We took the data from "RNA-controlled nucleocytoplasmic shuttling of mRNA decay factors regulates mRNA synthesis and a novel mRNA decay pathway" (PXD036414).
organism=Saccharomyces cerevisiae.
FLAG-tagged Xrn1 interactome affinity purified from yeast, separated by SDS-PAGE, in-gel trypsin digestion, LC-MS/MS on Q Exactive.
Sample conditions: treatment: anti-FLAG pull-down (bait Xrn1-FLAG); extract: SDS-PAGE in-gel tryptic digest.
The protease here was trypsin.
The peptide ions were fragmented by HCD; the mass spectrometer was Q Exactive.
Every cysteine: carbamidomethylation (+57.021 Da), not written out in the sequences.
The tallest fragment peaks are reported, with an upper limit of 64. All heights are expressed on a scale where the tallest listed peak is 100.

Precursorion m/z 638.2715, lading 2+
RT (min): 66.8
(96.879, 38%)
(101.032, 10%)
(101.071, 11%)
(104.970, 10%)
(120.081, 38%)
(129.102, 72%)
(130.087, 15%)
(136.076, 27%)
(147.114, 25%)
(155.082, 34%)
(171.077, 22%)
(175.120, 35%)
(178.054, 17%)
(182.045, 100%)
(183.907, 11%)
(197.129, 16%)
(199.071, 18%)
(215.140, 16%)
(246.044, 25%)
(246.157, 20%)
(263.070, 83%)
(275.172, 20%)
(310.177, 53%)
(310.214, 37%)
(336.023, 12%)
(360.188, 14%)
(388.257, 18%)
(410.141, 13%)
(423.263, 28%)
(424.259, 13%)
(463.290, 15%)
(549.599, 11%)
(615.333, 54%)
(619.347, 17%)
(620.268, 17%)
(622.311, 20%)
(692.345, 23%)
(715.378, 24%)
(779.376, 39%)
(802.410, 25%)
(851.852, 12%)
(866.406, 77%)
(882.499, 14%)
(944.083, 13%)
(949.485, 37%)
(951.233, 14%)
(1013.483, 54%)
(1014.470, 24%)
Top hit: DM(+15.99)FSSAM(+15.99)EVAR (almost certain, 99%)
Mods: oxidation on M2 and oxidation on M7
Chemical formula: C51H82N14O20S2
Calculated mass: 1274.5271 Da
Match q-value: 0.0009
Source protein: Ribosome biogenesis protein BMS1 (BMS1, Q08965)
Taxon: Saccharomyces cerevisiae
Order not shown by the fragments: D1-M2, A6-V9
Ions assigned:
* 175.120 = y1
* 246.157 = y2
* 692.345 = y6
* 779.376 = y7
* 866.406 = y8
* 1013.483 = y9
* 263.070 = b2
* 410.141 = b3
* 715.378 = y7-CH4SO
* 802.410 = y8-CH4SO
* 949.485 = y9-CH4SO
* 199.071 = b2-CH4SO
* 120.081 = F immonium